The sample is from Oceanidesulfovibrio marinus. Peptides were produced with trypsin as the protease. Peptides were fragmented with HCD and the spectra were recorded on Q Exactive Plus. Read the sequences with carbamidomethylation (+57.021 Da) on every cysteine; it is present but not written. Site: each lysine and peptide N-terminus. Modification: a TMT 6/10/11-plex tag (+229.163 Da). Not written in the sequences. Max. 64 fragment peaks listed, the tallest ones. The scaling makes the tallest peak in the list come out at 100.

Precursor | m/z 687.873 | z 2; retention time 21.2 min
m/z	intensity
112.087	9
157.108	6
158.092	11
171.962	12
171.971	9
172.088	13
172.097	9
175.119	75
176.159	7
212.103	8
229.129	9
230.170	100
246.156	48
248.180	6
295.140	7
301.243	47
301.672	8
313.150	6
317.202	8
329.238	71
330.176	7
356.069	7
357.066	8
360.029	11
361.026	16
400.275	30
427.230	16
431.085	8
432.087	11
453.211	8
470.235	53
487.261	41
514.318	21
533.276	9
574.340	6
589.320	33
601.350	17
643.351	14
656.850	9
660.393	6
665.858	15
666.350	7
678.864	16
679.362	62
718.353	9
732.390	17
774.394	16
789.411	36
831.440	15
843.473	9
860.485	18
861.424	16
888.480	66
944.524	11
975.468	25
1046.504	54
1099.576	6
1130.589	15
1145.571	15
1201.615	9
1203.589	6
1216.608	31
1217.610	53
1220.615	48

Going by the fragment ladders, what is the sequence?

The precursor at m/z 687.873 with charge 2+ has a neutral mass of 1373.731 Da.

From a start of water plus a proton (19.018), the y ions read from the C-terminal end:
y1 175.119: +156.101 = R
y? 487.261: +312.142 = a gap (residues unknown)
y? 643.351: +156.090 = a mass that would fit R, or G + V
y? 774.394: +131.043 = M
y? 861.424: +87.030 = S
y? 975.468: +114.044 = N
y? 1046.504: +71.036 = A
End of the y ladder to MH+: 328.23 = V with the terminal +229.16

b series (read from the N-terminus; start 1.007, a proton):
b1 329.238: +328.231 = V with the terminal +229.16
b2 400.275: +71.037 = A
b3 514.318: +114.043 = N
b4 601.350: +87.032 = S
b5 732.390: +131.040 = M
b6 789.411: +57.021 = G
b7 888.480: +99.069 = V
b? 1099.576: +211.096 = a mass that would fit N + P
From the last b ion up to MH+ less water: 257.15 = a mass that would fit R + T

From b 1099.576, y 175.119 and the neutral mass: 101.05 = T

The steps fix VANSMGV(211.096 Da)TR, where a mass stands for residues that they leave open.

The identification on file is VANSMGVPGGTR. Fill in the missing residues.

PGG accounts for the 211.096 gap (calc. 211.096).
Calculated mass 1373.729 Da; observed 1373.731 Da.

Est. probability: 99%
Annotated peaks:
imm. R-NH3	112.087
y1-H2O	157.108
y1-NH3	158.092
y1	175.119
internal PGG	212.103
tag ion	230.170
a1	301.243
internal PGGT	313.150
b1	329.238
b2	400.275
y5-NH3	470.235
y5	487.261
b3	514.318
b4	601.350
y7	643.351
prec-H2O++	678.864
prec-NH3++	679.362
b5	732.390
y8	774.394
b6	789.411
a7	860.485
y9	861.424
b7	888.480
y10	975.468
y11	1046.504
b10	1099.576